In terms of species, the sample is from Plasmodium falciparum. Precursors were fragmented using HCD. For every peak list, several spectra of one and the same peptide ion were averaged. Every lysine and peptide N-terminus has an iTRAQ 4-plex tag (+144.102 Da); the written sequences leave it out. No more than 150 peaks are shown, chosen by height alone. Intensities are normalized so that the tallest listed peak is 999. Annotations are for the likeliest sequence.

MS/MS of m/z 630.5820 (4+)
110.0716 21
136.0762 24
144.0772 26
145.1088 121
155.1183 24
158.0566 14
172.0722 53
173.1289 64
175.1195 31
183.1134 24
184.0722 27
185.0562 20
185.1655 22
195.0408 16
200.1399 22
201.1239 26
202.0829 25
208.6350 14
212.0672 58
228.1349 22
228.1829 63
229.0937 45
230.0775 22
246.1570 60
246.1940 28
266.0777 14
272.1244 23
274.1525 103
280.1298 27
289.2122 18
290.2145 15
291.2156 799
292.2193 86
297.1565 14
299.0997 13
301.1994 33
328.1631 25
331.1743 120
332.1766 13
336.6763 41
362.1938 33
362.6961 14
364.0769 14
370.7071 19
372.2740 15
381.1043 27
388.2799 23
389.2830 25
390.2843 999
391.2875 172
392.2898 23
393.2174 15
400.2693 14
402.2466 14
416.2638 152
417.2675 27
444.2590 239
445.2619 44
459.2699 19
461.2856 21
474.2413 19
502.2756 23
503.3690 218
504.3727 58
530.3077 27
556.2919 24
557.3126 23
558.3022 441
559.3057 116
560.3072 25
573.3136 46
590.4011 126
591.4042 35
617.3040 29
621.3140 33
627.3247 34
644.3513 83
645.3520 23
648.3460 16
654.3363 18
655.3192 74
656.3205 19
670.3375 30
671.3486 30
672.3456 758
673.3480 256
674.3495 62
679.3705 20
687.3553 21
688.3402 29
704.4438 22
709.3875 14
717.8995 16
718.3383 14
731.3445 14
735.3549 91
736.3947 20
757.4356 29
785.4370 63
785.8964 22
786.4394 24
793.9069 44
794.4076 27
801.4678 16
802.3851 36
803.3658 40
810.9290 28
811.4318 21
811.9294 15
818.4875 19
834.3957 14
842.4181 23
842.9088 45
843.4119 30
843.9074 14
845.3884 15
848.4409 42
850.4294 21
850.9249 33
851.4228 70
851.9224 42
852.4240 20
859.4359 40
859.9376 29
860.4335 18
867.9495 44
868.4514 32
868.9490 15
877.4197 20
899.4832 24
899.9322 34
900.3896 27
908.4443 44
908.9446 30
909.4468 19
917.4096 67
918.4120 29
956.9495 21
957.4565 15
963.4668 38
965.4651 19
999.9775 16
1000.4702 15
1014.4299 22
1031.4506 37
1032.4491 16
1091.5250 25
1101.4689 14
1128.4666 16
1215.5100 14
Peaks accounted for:
ion	m/z
internal NG-CO	144.0772
whole tag	145.1088
internal NG	172.0722
internal SI-CO	173.1289
internal SI-H2O	183.1134
internal NS-H2O	184.0722
internal LN-CO	200.1399
internal SI	201.1239
internal NS	202.0829
internal LN	228.1349
internal NN	229.0937
internal ND	230.0775
a1	246.1570
b1	274.1525
y1	291.2156
y1 13C	292.2193
b2	331.1743
b2 13C	332.1766
y2-H2O	372.2740
y2	390.2843
y2 13C	391.2875
y2 13C2	392.2898
internal EK	402.2466
a3	416.2638
a3 13C	417.2675
b3	444.2590
b3 13C	445.2619
internal GEK	459.2699
internal KND	502.2756
y3	503.3690
y3 13C	504.3727
a4	530.3077
b4	558.3022
b4 13C	559.3057
b4 13C2	560.3072
internal NGEK	573.3136
y4	590.4011
y4 13C	591.4042
internal KNDD	617.3040
a5	644.3513
a5 13C	645.3520
b5-H2O	654.3363
b5-NH3	655.3192
b5-NH3 13C	656.3205
b5	672.3456
b5 13C	673.3480
b5 13C2	674.3495
b10^2	679.3705
y5	704.4438
y10-NH3^2	709.3875
y10^2	717.8995
b11^2	736.3947
a6	757.4356
b6	785.4370
b6 13C	786.4394
b12^2	793.9069
b12^2 13C	794.4076
y6-NH3	801.4678
y12^2	810.9290
y12^2 13C	811.4318
y12^2 13C2	811.9294
y6	818.4875
b13-H2O^2	842.4181
b13-NH3^2	842.9088
b13-NH3^2 13C	843.4119
b13-NH3^2 13C2	843.9074
b13^2	851.4228
b13^2 13C	851.9224
b13^2 13C2	852.4240
y13-NH3^2	859.4359
y13-NH3^2 13C	859.9376
y13-NH3^2 13C2	860.4335
y13^2	867.9495
y13^2 13C	868.4514
y13^2 13C2	868.9490
b14-NH3^2	899.9322
b14^2	908.4443
b14^2 13C	908.9446
b14^2 13C2	909.4468
b15-NH3^2	956.9495
b15-NH3^2 13C	957.4565
b15^2	965.4651
b16-H2O^2	999.9775
b16-H2O^2 13C	1000.4702
Call: EGLNNINGEKNDDNNSIVK 99%
Chemical formula: C96[13C]9H175N30[15N]3O38
Bond coverage: 17 of 18
Protein match: P-type sodium-transporting ATPase4 (ATP4, A0A143ZZK9)
Location: 88-106
Organism: Plasmodium falciparum
Residues whose order the peaks leave open: G8-E9